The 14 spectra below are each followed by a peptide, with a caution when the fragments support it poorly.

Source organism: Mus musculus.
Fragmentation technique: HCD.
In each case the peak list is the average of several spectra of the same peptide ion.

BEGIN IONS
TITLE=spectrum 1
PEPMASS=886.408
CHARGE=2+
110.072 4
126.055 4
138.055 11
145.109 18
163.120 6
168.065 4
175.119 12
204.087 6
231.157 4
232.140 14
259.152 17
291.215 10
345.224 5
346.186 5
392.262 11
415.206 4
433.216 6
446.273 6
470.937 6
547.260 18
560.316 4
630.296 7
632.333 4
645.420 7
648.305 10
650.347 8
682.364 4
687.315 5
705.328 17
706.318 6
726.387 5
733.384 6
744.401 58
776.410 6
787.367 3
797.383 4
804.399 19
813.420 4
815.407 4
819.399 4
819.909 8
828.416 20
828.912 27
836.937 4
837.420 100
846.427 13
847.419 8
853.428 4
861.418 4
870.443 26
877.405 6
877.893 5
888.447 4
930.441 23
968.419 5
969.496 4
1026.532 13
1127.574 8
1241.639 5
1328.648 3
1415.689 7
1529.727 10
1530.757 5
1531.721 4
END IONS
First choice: (itraq4)-NSSNTGVGS(ph)PSNTIGR
Certainty: very strong
Theoretical neutral mass: 1770.8020 Da
Ions assigned: parent-H3PO4(2+) 837.420, y7 744.401, y9-H3PO4 870.443, b9-H3PO4 930.441, b7 804.399, b4 547.260, whole tag 145.109, b6 705.328, b1 259.152, y2 232.140, y11-H3PO4 1026.532, y1 175.119, b5 648.305, y12-H3PO4 1127.574, b5-H2O 630.296, y15-H3PO4 1415.689, a7 776.410, parent-H2O(2+) 877.405, b3 433.216, y4 446.273, b2 346.186, parent-NH3(2+) 877.893, b6-H2O 687.315, y9 968.419, y3 345.224, y7-H2O 726.387, a1 231.157, b3-H2O 415.206, y5 560.316, y8-H3PO4 813.420, b8 861.418, b7-NH3 787.367, y14-H3PO4 1328.648

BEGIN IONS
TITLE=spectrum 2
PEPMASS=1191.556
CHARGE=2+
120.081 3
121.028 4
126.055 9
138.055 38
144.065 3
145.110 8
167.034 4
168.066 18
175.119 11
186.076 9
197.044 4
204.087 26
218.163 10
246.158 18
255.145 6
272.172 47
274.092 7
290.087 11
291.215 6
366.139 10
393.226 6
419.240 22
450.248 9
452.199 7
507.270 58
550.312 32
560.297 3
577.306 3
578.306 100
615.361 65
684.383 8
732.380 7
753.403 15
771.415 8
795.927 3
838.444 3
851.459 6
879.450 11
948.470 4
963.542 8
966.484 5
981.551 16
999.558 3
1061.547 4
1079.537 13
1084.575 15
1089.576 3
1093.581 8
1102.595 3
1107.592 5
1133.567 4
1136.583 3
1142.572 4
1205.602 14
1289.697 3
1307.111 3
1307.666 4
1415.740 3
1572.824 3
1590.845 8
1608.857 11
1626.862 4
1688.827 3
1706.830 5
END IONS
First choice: (itraq4)-TFGGAPGFSLGS(ph)PLSS(ph)PVFPR
Certainty: strong
Theoretical neutral mass: 2381.0980 Da
Ions assigned: b5 578.306, y5 615.361, b4 507.270, y2 272.172, a5 550.312, y3 419.240, b1 246.158, y9-H3PO4 981.551, b12-H3PO4 1205.602, y1 175.119, b8 879.450, a1 218.163, b3 450.248, y6-H3PO4 684.383, whole tag 145.110, y7-H3PO4 771.415, b7 732.380, y2-NH3 255.145, a8 851.459, b2 393.226, y16-H3PO4 1706.830, b9 966.484, b9-H2O 948.470, b10-H2O 1061.547, parent-H3PO4(2+) 1142.572, imm. F 120.081, b5-H2O 560.297, b14-H3PO4 1415.740, b11 1136.583

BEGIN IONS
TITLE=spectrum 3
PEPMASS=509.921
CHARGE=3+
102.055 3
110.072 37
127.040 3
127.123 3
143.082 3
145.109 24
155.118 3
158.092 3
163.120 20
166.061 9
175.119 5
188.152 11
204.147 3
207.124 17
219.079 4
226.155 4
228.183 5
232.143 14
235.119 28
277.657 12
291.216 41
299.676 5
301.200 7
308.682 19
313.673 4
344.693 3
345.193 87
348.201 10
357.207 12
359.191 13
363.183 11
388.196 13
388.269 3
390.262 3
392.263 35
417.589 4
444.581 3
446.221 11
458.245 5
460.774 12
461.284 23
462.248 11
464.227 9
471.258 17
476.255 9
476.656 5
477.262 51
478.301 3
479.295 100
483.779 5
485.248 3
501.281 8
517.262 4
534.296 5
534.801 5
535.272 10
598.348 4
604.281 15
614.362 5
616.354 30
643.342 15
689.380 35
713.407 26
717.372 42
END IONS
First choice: (itraq4)-SMTAS(ph)LPHSTK(itraq4)
Certainty: very strong
Theoretical neutral mass: 1526.7408 Da
Ions assigned: y3 479.295, parent-H3PO4(3+) 477.262, b6-H3PO4 717.372, y1 291.216, imm. H 110.072, y2 392.263, y4 616.354, internal PH 235.119, y5 713.407, whole tag 145.109, y3-H2O 461.284, y4(2+) 308.682, internal PH-CO 207.124, b1 232.143, y5(2+) 357.207, b3-H2O 446.221, b2 363.183, y5-H2O(2+) 348.201, b4 535.272, b3 464.227, y8-H3PO4(2+) 483.779, y4-H2O(2+) 299.676, y4-H2O 598.348, b4-H2O 517.262, a1 204.147

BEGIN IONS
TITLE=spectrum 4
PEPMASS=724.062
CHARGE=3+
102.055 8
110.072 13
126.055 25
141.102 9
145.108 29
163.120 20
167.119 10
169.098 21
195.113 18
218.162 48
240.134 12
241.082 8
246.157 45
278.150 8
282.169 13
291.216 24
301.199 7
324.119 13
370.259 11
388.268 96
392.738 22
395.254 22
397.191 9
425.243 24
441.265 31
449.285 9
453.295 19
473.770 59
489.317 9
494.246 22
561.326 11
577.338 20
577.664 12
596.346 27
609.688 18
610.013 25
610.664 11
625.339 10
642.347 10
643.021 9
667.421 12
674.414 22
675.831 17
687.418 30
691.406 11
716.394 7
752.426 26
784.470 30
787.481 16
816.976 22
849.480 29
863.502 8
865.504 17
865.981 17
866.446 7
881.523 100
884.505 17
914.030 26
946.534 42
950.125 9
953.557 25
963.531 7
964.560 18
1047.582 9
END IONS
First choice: (itraq4)-TPPPMAPK(itraq4)T(ph)PPPTTPK(itraq4)
Certainty: very strong
Theoretical neutral mass: 2169.1634 Da
Ions assigned: y7 881.523, y2 388.268, a1 218.162, b1 246.157, y7(2+) 441.265, y6 784.470, y5 687.418, whole tag 145.108, b9-H3PO4(2+) 596.346, y15-H3PO4(2+) 914.030, y1 291.216, y13-H3PO4(2+) 816.976, y6(2+) 392.738, internal PPPMA 494.246, internal AP 169.098, internal PP 195.113, y8-H3PO4 964.560, y14-H3PO4(2+) 865.504, parent-H3PO4(3+) 691.406, y2-H2O 370.259, internal PP-CO 167.119, y15(3+) 642.347, y3 489.317, internal AP-CO 141.102, internal PPMA 397.191, y10(2+) 716.394

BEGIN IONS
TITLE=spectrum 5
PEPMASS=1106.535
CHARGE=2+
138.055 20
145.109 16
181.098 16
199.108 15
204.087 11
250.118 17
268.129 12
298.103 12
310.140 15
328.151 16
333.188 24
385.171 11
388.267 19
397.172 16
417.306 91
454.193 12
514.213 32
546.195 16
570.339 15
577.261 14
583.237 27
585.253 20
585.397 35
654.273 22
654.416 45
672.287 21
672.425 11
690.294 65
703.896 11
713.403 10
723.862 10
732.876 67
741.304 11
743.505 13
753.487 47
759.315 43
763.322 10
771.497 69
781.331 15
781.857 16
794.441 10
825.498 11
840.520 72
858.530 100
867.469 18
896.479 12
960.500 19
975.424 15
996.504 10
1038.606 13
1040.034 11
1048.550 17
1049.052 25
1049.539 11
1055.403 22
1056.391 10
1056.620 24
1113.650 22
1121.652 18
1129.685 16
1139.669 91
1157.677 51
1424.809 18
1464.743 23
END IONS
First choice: (itraq4)-K(itraq4)PASVSPTTPTS(ph)PTEGEAS
Certainty: strong
Competing matches: (itraq4)-K(itraq4)PASVSPTT(ph)PTSPTEGEAS, very weak
Theoretical neutral mass: 2211.0552 Da
Ions assigned, assuming the first: b6 858.530, b1 417.306, b9-H2O 1139.669, b6-H2O 840.520, b5 771.497, y7 690.294, b9 1157.677, b5-H2O 753.487, b4-H2O 654.416, y8-H3PO4 759.315, b3 585.397, internal PTEGE 514.213, y10 1055.403, y7-H2O 672.287, internal PTEGEA 585.253, b12-H3PO4 1424.809, internal PTE 328.151, whole tag 145.109, internal PT-H2O 181.098, a9 1129.685, internal PT 199.108, internal PTE-H2O 310.140, b9-H2O(2+) 570.339, a5 743.505, internal PTEG 385.171, b4 672.425, y10 iso1 1056.391

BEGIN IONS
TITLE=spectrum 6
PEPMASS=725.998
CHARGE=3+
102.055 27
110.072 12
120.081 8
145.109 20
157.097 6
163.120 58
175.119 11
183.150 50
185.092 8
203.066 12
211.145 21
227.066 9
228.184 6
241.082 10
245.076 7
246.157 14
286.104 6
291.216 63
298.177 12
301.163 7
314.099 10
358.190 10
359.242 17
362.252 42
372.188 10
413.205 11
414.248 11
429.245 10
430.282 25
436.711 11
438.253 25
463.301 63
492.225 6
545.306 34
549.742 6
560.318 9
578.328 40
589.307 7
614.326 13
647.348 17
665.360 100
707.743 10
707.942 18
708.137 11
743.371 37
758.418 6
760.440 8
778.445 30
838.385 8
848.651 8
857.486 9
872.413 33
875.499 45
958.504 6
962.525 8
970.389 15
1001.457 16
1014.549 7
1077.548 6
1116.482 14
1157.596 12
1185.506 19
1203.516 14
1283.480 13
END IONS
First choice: (itraq4)-TIADS(ph)EEEDSPLSDTAK(itraq4)
Certainty: very strong
Theoretical neutral mass: 2174.9712 Da
Ions assigned: y5 665.360, y3 463.301, y1 291.216, internal PL-CO 183.150, y7 875.499, y2 362.252, y4 578.328, b6-H3PO4 743.371, b4 545.306, b7-H3PO4 872.413, y6 778.445, imm. E 102.055, b3 430.282, y7(2+) 438.253, internal PL 211.145, whole tag 145.109, b2 359.242, y5-H2O 647.348, b8-H3PO4 1001.457, b7 970.389, b9-H3PO4 1116.482, b10-H3PO4 1203.516, b1 246.157, b5-H3PO4 614.326, b10-H2O 1283.480, internal DS 203.066, internal SPL 298.177, internal DSPL 413.205, y7-H2O(2+) 429.245, y4-H2O 560.318, internal ED-H2O 227.066, y7-H2O 857.486, y8 962.525, internal SP 185.092, y6-H2O 760.440, internal ED 245.076, internal SP-CO 157.097, y9 1077.548

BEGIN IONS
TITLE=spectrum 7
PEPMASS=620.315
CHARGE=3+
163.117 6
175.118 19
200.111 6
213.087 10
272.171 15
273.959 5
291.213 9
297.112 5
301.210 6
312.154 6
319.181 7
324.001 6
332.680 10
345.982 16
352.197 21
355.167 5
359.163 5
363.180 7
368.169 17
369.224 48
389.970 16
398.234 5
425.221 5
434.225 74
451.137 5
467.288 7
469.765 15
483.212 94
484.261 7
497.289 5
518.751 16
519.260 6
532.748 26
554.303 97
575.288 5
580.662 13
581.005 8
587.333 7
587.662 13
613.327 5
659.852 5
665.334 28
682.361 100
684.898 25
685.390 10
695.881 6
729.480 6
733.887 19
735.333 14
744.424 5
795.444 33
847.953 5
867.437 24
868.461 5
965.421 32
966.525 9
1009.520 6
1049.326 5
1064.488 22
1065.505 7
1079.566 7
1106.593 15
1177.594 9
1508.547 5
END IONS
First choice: (itraq4)-RPSTS(ph)PDVLQGQPPR
Certainty: weak
Competing matches: (itraq4)-RPS(ph)TSPDVLQGQPPR, weak; (itraq4)-RPST(ph)SPDVLQGQPPR, very weak
Ions assigned, assuming the first: y6 682.361, y5 554.303, b7(2+) 483.212, b7-H3PO4(2+) 434.225, y3 369.224, y7 795.444, b7 965.421, y6-NH3 665.334, b8(2+) 532.748, b7-H3PO4 867.437, b8 1064.488, y3-NH3 352.197, y1 175.118, b5-H2O(2+) 368.169, y10 1106.593, y2 272.171, b5-H2O 735.333, internal PD 213.087, b8 iso1 1065.505, b3-H2O 467.288, internal PDV 312.154, b1 301.210, internal VLQG 398.234

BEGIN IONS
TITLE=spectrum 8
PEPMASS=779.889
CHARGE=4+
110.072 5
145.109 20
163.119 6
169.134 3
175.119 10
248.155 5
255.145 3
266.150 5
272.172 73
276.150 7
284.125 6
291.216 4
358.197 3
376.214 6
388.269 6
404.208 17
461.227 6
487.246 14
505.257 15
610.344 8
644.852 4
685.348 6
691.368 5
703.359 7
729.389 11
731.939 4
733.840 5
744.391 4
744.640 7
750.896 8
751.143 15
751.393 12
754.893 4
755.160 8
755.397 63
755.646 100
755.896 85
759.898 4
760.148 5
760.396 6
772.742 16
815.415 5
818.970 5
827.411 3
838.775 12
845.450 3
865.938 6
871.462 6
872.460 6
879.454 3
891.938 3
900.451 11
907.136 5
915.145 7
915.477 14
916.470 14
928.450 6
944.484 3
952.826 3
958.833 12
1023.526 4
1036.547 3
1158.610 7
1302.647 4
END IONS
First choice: (itraq4)-MGATPTPFK(itraq4)S(ph)TGDITAAGVTEASREPR
Certainty: strong
Theoretical neutral mass: 3115.5253 Da
Ions assigned: parent-H3PO4(4+) iso1 755.646, parent-H3PO4(4+) iso2 755.896, y2 272.172, parent-H3PO4(4+) 755.397, whole tag 145.109, b3 404.208, b4 505.257, b4-H2O 487.246, y18-H3PO4(2+) 900.451, y14(2+) 729.389, y1 175.119, b9(2+) 610.344, y21-H3PO4(2+) 1158.610, b6 703.359, b1 276.150, b6-H2O 685.348, y8-NH3 928.450, y17(2+) 865.938, a3 376.214, a1 248.155, y16(2+) 815.415, b10-H3PO4(2+) 644.852, y19-H3PO4(2+) 1036.547, y6(2+) 358.197, y2-NH3 255.145, y7-NH3 827.411

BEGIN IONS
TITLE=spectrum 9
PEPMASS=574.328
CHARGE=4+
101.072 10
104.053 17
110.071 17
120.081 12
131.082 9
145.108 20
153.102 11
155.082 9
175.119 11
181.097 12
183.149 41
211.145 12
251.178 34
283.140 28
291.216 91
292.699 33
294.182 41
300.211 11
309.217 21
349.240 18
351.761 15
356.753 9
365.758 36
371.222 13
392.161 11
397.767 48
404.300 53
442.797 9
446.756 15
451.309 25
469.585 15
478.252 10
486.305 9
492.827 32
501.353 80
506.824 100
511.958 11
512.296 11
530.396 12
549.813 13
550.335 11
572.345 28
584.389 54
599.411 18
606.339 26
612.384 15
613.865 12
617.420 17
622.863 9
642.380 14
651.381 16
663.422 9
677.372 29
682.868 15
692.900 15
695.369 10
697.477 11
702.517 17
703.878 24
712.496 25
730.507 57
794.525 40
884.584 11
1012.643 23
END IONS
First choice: (itraq4)-K(itraq4)ISLPGQMTGTPIT(ph)PLK(itraq4)
Certainty: very strong
Theoretical neutral mass: 2293.2846 Da
Ions assigned: b7(2+) 506.824, y1 291.216, y3 501.353, b4 730.507, y4-H3PO4 584.389, y2 404.300, y6-H3PO4(2+) 397.767, internal LP-CO 183.149, y6-H3PO4 794.525, b4(2+) 365.758, y3(2+) 251.178, y4-H3PO4(2+) 292.699, b8(2+) 572.345, internal PGQ 283.140, b4-H2O 712.496, b7 1012.643, b3(2+) 309.217, whole tag 145.108, b3-H2O 599.411, y5-H3PO4(2+) 349.240, a4 702.517, imm. M 104.053, b3 617.420, b10(2+) 651.381, b11-H2O(2+) 692.900, y6(2+) 446.756, b10-H2O(2+) 642.380, b2 530.396, internal LP 211.145, b9-H2O(2+) 613.865, b3-H2O(2+) 300.211, internal PIT(ph) 392.161, y5-H3PO4 697.477, b6 884.584, imm. Q 101.072, b6(2+) 442.797, b9(2+) 622.863, internal PG 155.082, b4-H2O(2+) 356.753

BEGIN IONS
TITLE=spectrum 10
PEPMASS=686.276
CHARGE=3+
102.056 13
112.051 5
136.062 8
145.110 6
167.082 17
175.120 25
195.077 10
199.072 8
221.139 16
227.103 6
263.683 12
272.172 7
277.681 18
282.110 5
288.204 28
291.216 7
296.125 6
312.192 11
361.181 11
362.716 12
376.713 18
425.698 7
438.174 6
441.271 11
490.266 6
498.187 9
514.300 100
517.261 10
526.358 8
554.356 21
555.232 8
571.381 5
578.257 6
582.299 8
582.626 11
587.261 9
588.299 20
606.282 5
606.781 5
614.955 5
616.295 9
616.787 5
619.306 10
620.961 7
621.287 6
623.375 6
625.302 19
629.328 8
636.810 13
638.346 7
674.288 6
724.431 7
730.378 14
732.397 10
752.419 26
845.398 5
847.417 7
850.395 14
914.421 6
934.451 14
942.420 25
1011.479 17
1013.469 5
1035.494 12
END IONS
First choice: (itraq4)-RAS(ph)IS(ph)EPS(ph)DTDPELR
Certainty: very strong
Theoretical neutral mass: 2055.8074 Da
Ions assigned: y4 514.300, y2 288.204, y1 175.120, b4-H3PO4 554.356, b4-H3PO4(2+) 277.681, y9-H3PO4 1011.479, b3-H3PO4(2+) 221.139, b6-H3PO4 850.395, y6 730.378, imm. E 102.056, b3-H3PO4 441.271, b5-H3PO4(2+) 361.181, y8-NH3(2+) 498.187, y9(2+) 555.232, y5 629.328, b6-H3PO4(2+) 425.698, y8-H3PO4 914.421, whole tag 145.110, internal EP 227.103, y7 845.398

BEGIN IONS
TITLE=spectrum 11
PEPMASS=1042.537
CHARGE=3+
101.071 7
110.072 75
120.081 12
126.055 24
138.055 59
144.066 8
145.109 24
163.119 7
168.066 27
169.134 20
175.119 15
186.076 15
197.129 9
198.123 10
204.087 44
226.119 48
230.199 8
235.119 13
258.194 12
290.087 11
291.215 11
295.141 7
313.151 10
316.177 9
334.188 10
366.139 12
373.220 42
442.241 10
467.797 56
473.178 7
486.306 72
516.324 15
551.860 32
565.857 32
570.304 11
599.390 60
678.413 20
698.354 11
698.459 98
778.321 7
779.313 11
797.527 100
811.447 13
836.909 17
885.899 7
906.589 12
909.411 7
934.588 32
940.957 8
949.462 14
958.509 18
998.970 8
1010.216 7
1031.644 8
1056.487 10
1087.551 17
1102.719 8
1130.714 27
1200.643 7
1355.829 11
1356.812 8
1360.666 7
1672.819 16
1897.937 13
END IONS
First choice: (itraq4)-LLDLVVHPVPQPSQC(cam)LEFIQQS(ph)PTR
Certainty: very strong
Theoretical neutral mass: 3124.5902 Da
Ions assigned: b6 797.527, b5 698.459, imm. H 110.072, b3 486.306, b4 599.390, b7(2+) 467.797, internal PQ 226.119, y3 373.220, b9(2+) 565.857, b7 934.588, b9 1130.714, whole tag 145.109, b11(2+) 678.413, internal PV-CO 169.134, y8-H3PO4 958.509, y14-H3PO4(2+) 836.909, y9-H3PO4 1087.551, y14-H3PO4 1672.819, b8(2+) 516.324, y1 175.119, y16-H3PO4(2+) 949.462, internal HP 235.119, y7-H3PO4 811.447, y16-H3PO4 1897.937, imm. F 120.081, b1 258.194, a7 906.589, y6-H3PO4 698.354, b11 1355.829, y5-H3PO4 570.304, y6-NH3 779.313, internal QPS 313.151, y8 1056.487, internal VHP 334.188, y4-H3PO4 442.241, internal PQ-CO 198.123, internal PV 197.129, b8 1031.644, a1 230.199, a9 1102.719, b11 iso1 1356.812, y10-H3PO4 1200.643, internal QPS-H2O 295.141, y11-H3PO4 1360.666, y14(2+) 885.899, y6-H2O 778.321, imm. Q 101.071, internal PSQC(cam) 473.178

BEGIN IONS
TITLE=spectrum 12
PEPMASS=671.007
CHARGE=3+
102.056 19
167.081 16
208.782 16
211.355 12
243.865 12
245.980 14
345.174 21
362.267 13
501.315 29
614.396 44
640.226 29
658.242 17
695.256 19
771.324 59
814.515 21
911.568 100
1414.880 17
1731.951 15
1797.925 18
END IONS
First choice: (itraq4)-S(ph)MSQLAEEPSLLVQVR
Certainty: moderate
Competing matches: (itraq4)-SMS(ph)QLAEEPSLLVQVR, very weak
Ions assigned, assuming the first: y8 911.568, b5 771.324, y5 614.396, y4 501.315, b4-H2O 640.226, y7 814.515, b2-H3PO4 345.174, imm. E 102.056, b4 658.242

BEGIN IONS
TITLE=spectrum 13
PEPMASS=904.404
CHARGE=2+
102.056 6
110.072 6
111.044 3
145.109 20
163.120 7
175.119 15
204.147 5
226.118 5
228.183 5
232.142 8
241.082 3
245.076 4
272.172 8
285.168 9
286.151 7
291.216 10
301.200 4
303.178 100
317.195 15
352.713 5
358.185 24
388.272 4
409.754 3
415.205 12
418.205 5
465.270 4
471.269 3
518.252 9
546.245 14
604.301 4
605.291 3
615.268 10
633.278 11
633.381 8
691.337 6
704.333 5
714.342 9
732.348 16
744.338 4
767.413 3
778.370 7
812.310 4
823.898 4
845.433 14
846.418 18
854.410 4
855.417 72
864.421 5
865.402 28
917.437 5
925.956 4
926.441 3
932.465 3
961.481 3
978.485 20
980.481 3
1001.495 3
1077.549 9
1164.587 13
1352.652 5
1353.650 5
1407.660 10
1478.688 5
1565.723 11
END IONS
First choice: (itraq4)-SGS(ph)GMSVISSSSVDQR
Certainty: very strong
Theoretical neutral mass: 1806.7941 Da
Ions assigned: y2 303.178, parent-H3PO4(2+) 855.417, y8 865.402, b3-H3PO4 358.185, whole tag 145.109, y9 978.485, b7-H3PO4 732.348, y1 175.119, b5-H3PO4 546.245, b8-H3PO4 845.433, y11 1164.587, b4-H3PO4 415.205, b6-H3PO4 633.278, b14-H3PO4 1407.660, y2-H2O 285.168, y10 1077.549, b1 232.142, y2-NH3 286.151, y7 778.370, y6 691.337, y13 iso1 1353.650, y13 1352.652, a1 204.147, y15-H3PO4 1478.688, y3 418.205, y5 604.301, b7-H2O 812.310, b9-H3PO4 932.465

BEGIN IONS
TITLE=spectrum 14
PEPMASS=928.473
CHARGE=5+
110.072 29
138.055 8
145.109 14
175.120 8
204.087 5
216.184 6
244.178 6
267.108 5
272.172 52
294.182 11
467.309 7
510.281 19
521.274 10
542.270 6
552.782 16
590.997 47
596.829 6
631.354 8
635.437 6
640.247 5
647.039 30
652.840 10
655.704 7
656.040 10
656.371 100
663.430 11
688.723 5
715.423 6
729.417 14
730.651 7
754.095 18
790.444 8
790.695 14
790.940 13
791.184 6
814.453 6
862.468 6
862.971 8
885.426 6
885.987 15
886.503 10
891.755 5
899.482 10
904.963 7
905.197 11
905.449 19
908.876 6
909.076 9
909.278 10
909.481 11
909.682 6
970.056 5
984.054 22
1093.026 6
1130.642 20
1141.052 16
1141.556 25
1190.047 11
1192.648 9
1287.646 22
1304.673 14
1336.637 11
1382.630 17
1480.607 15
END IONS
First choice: (itraq4)-VHEPPREDTVPPK(itraq4)PVPPVPPPTQHLQPEGDVSQQSGGS(ph)PR
Certainty: strong
Theoretical neutral mass: 4637.3271 Da
Ions assigned: b15(3+) 656.371, y2 272.172, b13(3+) 590.997, imm. H 110.072, y22-H3PO4(2+) iso1 1141.556, b15(2+) 984.054, b10-NH3 1287.646, b18(2+) 1130.642, b3 510.281, b18(3+) 754.095, y14-H3PO4 1382.630, b8(2+) 552.782, y22-H3PO4(2+) 1141.052, y14 1480.607, b13(2+) 885.987, whole tag 145.109, b10 1304.673, internal PPK(itraq4)PV 663.430, internal VPP 294.182, y22(2+) 1190.047, parent-H3PO4(5+) iso3 909.481, y25(2+) 1336.637, parent-H3PO4(5+) iso2 909.278, b10(2+) 652.840, b13(2+) iso1 886.503, internal PPPTQ 521.274, parent-H3PO4(5+) iso1 909.076, y1 175.120, internal PPK(itraq4) 467.309, parent-H3PO4(5+) 908.876, b1 244.178, y6-H3PO4 542.270, a1 216.184, y9-H3PO4 885.426, b16(3+) 688.723, y6 640.247, internal HE 267.108